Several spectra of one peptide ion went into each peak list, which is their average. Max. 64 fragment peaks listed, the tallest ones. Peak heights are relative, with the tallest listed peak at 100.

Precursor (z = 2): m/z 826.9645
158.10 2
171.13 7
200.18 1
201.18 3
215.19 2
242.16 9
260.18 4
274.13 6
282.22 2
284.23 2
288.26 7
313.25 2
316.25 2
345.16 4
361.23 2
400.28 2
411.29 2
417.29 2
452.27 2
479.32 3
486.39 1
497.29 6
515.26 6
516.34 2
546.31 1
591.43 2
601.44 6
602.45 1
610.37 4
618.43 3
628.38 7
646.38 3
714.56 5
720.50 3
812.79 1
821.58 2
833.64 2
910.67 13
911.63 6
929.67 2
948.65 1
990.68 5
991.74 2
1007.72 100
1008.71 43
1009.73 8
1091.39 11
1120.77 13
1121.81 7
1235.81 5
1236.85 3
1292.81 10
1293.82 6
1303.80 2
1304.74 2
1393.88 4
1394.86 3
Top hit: TSATGDLPPVLALELR
Reliability: confident, 99%
Modifications: none; Molecular formula: C73H125N19O24; Matched intensity: 74%; Bond coverage: 10 of 15; Order not fixed by the main ion series: T1-A3, P9-V10, A12-L13, L15-R16
Matched peaks:
| m/z | ion |
|---|---|
| 288.26 | y2 |
| 417.29 | y3 |
| 601.44 | y5 |
| 714.56 | y6 |
| 910.67 | y8 |
| 1007.72 | y9 |
| 1120.77 | y10 |
| 1235.81 | y11 |
| 1292.81 | y12 |
| 1393.88 | y13 |
| 260.18 | b3 |
| 361.23 | b4 |
| 646.38 | b7 |
| 990.68 | y9-NH3 |
| 171.13 | b2-H2O |
| 242.16 | b3-H2O |
| 515.26 | b6-H2O |
| 628.38 | b7-H2O |
| 516.34 | b6-H2O isotope |
| 602.45 | y5 isotope |
| 991.74 | y9-NH3 isotope |
| 1008.71 | y9 isotope |
| 1121.81 | y10 isotope |
| 1293.82 | y12 isotope |
| 1394.86 | y13 isotope |

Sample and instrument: Species: Zea mays. Tandem mass spectra were obtained by HCD. MS2 resolution: low (0.5 m/z tolerance).